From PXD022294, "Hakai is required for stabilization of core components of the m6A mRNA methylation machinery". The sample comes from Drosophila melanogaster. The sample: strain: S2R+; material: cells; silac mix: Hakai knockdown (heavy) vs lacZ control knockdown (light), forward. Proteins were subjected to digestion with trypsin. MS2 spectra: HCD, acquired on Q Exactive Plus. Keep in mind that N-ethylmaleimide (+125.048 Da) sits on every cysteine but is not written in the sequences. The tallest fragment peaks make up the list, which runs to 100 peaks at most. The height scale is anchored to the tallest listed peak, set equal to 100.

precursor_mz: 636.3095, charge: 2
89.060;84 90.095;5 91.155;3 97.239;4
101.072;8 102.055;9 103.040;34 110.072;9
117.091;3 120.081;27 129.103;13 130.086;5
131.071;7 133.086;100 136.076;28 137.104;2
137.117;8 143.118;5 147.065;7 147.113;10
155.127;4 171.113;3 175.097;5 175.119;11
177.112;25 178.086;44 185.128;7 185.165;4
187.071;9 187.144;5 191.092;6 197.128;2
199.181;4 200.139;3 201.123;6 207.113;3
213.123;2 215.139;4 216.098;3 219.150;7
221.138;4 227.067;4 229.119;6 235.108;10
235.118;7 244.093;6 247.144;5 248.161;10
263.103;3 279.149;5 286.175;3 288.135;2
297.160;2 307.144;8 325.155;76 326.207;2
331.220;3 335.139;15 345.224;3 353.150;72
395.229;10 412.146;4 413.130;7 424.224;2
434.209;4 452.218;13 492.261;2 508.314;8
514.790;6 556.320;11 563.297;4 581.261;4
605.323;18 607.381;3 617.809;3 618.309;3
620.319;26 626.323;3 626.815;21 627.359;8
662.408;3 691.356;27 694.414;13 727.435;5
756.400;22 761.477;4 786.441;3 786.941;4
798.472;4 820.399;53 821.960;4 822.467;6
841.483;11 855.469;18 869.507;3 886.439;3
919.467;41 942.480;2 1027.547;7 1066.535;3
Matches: {"[+42.0106]-YFVEAGAM[+15.9949]AVR": "fair"}
Peak annotations: 102.055 = immonium E | 120.081 = immonium F | 136.076 = immonium Y | 175.119 = y(1) | 178.086 = a(1) | 325.155 = a(2) | 335.139 = b(2)-H2O | 345.224 = y(3) | 353.150 = b(2) | 424.224 = a(3) | 434.209 = b(3)-H2O | 452.218 = b(3) | 492.261 = y(4) | 556.320 = y(6)-CH4SO | 563.297 = y(5) | 581.261 = b(4) | 620.319 = y(6) | 627.359 = y(7)-CH4SO | 691.356 = y(7) | 756.400 = y(8)-CH4SO | 820.399 = y(8) | 855.469 = y(9)-CH4SO | 919.467 = y(9) | 1066.535 = y(10)